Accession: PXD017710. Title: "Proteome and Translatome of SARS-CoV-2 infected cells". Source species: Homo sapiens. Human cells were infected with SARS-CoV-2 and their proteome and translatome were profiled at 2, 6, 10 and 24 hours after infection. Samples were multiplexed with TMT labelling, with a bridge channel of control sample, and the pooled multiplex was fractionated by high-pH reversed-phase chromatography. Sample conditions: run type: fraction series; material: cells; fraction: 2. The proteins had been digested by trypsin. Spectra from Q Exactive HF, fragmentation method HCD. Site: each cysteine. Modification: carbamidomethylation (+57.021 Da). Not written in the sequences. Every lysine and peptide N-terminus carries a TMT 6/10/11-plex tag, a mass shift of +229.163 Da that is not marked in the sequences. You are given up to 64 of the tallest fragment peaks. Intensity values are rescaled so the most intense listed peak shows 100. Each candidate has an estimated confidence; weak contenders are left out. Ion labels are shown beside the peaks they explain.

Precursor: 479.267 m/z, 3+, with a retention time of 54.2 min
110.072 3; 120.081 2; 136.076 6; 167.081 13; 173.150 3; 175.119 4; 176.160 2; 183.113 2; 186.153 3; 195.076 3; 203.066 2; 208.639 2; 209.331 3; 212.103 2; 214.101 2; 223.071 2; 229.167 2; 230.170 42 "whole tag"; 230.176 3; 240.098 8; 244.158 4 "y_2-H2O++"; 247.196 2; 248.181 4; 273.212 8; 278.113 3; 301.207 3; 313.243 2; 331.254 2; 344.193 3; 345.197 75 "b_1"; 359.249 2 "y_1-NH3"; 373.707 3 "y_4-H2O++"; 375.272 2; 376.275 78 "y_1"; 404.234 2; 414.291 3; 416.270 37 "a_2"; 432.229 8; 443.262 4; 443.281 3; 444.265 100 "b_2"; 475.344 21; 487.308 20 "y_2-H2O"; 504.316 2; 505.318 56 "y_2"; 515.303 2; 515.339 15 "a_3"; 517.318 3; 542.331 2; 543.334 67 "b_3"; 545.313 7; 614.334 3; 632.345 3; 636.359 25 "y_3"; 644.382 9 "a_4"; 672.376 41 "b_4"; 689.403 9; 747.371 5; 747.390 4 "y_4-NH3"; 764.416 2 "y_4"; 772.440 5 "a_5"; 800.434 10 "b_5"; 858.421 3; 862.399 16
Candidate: DVVEQMEK
Match confidence: very high, 99%
Next best: none
Elemental formula: C56[13C]8H108N12[15N]2O20S
Calculated monoisotopic mass: 1434.7794 Da
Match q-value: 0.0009
Organism: Homo sapiens
Precursor neutral mass: 1434.779 Da